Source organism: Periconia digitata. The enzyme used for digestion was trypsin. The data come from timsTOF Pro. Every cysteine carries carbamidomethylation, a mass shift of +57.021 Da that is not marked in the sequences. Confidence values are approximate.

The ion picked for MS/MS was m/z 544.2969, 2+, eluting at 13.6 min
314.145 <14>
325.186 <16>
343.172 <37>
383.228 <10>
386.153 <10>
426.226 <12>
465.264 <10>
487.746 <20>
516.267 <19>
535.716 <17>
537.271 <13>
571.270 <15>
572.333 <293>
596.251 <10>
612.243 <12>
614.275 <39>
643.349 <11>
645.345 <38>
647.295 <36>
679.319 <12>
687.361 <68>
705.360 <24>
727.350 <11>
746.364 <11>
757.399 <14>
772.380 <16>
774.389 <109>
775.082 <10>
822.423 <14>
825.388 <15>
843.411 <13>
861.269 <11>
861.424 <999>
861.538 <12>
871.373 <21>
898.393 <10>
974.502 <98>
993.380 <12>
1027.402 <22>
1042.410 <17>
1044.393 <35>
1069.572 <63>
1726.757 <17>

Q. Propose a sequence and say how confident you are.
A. LLSSDPQVTK
Reliability: 0.99

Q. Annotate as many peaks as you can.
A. 325.186 internal PQV, 383.228 b4-H2O, 516.267 b5, 572.333 y5, 687.361 y6, 774.389 y7, 822.423 b8-H2O, 843.411 y8-H2O, 861.424 y8, 974.502 y9